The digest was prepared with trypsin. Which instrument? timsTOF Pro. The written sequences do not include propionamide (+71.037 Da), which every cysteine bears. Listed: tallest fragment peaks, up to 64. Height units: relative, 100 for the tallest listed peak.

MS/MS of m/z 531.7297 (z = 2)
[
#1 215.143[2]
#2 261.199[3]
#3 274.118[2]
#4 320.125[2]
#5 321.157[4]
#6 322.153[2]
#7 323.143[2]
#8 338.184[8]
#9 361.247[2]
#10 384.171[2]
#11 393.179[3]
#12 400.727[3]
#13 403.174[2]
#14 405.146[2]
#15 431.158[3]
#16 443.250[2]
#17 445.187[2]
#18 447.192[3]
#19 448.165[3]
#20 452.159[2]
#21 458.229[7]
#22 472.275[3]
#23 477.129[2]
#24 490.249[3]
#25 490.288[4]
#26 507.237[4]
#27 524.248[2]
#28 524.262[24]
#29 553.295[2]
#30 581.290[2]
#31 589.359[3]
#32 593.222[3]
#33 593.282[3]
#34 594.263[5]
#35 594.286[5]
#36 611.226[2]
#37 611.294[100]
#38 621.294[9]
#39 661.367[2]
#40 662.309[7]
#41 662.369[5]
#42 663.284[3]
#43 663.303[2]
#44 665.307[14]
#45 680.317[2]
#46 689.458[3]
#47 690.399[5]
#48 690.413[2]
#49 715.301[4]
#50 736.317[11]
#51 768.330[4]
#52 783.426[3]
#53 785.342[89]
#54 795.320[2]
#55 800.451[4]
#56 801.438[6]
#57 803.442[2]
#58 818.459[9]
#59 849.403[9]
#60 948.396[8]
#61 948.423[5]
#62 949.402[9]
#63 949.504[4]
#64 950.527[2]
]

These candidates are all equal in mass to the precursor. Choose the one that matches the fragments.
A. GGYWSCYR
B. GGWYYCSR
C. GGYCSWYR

Pick C, GGYCSWYR. Count the b and y ions that match: 4 for A, 1 for B and 7 for C.

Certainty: 0.99
Annotation: y2+ = 338.184 | y3+ = 524.262 | y4+ = 611.294 | y5+ = 785.342 | y5++ = 393.179 | y6+ = 948.396 | b4+ = 452.159 | y2-NH3+ = 321.157 | y3-NH3+ = 507.237 | y4-H2O+ = 593.282 | y4-NH3+ = 594.263 | y5-H2O++ = 384.171 | internal-SW = 274.118 | internal-CSW = 448.165 | internal-YCSW = 611.226 | y6+ isotope = 949.402
Apparently also in the isolation window: IMQTVEITK (2+, m/z 531.80): y3+ = 361.247 | y4+ = 490.288 | y5+ = 589.359 | y7+ = 818.459 | y8+ = 949.504